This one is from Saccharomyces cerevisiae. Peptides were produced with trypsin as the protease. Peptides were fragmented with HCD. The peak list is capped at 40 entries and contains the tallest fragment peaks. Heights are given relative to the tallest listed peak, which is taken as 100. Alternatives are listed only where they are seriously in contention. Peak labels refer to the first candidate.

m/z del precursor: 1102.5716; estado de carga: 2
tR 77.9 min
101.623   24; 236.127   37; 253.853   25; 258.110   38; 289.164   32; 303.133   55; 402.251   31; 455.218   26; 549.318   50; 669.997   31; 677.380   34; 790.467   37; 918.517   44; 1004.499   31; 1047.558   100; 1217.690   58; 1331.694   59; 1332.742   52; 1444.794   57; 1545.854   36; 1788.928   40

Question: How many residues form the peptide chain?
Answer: Residues: 20.

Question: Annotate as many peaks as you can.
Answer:
289.164,y2 +NR
402.251,y3 +I
549.318,y4 +F
677.380,y5 +Q
790.467,y6 +L
918.517,y7 +Q
1047.558,y8 +E
1217.690,y10 +GI
1331.694,y11 +N
1444.794,y12 +L
1545.854,y13 +T
1788.928,y15 +NE
303.133,b4
258.110,internal EQ

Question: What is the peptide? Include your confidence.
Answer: SSGAINETLNGIEQLQFINR
Est. probability: 0.99

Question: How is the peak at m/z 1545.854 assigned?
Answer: The identity of the m/z 1545.854 peak is y13: the last 13 residues (TLNGIEQLQFINR), charge 1+.